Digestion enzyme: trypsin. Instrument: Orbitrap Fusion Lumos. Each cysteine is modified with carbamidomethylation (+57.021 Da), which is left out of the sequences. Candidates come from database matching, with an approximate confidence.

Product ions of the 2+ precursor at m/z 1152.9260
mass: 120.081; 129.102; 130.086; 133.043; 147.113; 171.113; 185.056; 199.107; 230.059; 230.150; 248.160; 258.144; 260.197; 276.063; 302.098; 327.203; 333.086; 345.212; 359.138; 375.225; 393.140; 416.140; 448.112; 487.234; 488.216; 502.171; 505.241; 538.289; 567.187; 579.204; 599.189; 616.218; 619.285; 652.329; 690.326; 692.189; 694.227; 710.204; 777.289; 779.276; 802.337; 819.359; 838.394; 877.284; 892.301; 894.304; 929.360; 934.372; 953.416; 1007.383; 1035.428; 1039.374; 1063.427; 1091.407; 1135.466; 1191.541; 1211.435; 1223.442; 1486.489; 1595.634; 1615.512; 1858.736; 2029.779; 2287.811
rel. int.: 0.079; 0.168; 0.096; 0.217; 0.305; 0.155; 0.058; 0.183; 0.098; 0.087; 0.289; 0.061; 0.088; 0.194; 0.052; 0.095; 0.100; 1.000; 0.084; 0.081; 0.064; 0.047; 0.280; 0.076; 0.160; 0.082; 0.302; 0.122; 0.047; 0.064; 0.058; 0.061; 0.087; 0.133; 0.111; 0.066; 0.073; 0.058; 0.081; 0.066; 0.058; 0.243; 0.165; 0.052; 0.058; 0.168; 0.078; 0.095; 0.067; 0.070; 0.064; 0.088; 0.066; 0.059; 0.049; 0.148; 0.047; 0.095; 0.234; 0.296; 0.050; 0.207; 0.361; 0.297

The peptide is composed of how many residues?
Residues: 19.

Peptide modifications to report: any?
No modifications to list.

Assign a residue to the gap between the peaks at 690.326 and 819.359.
Here the gap is 129.033, a match for glutamate (E) with its residue mass of 129.043.

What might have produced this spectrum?
CDGDFDCEDRTDEANCPTK [99%]

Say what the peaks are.
y1 147.11; y2 248.16; y3 345.21; y4 505.24; y5 619.29; y6 690.33; y7 819.36; y9 1035.43; y10 1191.54; y13 1595.63; y15^2 929.36; y17 2029.78; b2 276.06; b3 333.09; b4 448.11; b6 710.20; b12 1486.49; b13 1615.51; y1-H2O 129.10; y1-NH3 130.09; y2-H2O 230.15; y3-H2O 327.20; y4-H2O 487.23; y4-NH3 488.22; y7-NH3 802.34; b6-H2O 692.19; b15-NH3^2 892.30; a1 133.04; int(PT-CO) 171.11; int(PT) 199.11; int(CPT) 359.14; immonium F 120.08

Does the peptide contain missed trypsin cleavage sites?
1, C-terminal to R10.